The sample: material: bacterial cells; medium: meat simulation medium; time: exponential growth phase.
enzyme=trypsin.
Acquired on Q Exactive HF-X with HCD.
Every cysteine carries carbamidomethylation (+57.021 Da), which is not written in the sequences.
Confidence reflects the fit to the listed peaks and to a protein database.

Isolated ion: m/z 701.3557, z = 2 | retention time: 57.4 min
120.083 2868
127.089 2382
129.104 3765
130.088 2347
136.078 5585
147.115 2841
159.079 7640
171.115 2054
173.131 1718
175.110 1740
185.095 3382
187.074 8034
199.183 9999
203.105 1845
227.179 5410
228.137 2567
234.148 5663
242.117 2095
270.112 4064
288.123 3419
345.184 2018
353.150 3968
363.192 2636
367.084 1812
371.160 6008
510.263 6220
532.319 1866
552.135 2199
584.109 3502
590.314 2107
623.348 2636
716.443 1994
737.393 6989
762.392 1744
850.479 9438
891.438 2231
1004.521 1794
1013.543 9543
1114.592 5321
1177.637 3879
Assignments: y1 +K 147.115; y2 +S 234.148; y3 +E 363.192; y4 +F 510.263; y5 +I 623.348; y6 +N 737.393; y7 +L 850.479; y8 +Y 1013.543; y9 +T 1114.592; b2 +DA 187.074; b3 +T 288.123; y1-H2O 129.104; y1-NH3 130.088; y3-H2O 345.184; b3-H2O 270.112; b4-H2O 371.160; a2 159.079; internal-TT-CO 175.110; internal-TT-H2O 185.095; internal-TT 203.105; internal-LN 228.137; immonium F 120.083; immonium Y 136.078
Rank 1: DATTYLNIFESK
Confidence: 90%
Mods: none | Calculated mass: 1400.6824 Da | Error: +10.3 ppm | Observed mass: 1400.697 Da